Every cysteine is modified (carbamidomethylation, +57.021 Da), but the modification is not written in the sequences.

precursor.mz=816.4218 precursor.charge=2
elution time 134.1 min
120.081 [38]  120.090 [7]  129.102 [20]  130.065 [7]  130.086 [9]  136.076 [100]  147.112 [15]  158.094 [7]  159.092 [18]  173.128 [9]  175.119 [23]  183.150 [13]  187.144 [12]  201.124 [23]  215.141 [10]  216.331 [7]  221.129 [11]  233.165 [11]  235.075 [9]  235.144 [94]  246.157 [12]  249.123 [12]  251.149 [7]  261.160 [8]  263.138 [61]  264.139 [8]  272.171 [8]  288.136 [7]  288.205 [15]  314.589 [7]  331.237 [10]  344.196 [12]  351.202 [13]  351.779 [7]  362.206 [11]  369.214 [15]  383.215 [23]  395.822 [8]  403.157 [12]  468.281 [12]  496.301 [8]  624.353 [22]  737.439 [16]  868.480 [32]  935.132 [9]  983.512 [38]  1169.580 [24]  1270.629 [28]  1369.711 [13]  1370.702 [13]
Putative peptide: YVVTWDMLQIHAR [0.99]
PTMs: none; Molecular formula: C75H114N20O19S; Theoretical neutral mass: 1630.8290 Da; Cleavages seen: 11 of 12; Species: Proteus mirabilis; Order not fixed by the main ion series: Y1-V2
Interpreted peaks:
imm. Y: 136.076
a2+: 235.144
b2+: 263.138
y8+: 983.512
y7+: 868.480
y10+: 1270.629
y9+: 1169.580
y3+: 383.215
y1+: 175.119
internal VT: 201.124
y5+: 624.353
imm. W: 159.092
y6+: 737.439
y11+: 1369.711
b3-H2O+: 344.196
y2+: 246.157
b3+: 362.206
internal VT-CO: 173.128
y4+: 496.301
internal TW: 288.136
internal IH: 251.149
y1-NH3+: 158.094

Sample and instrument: The study's record names Candida albicans and Proteus mirabilis HI4320. The sample: strain: HI4320; medium: KBM cell culture medium; treatment: none (unconditioned medium); time: 5 h. The enzyme used for digestion was trypsin. Tandem mass spectra were obtained on Q Exactive HF.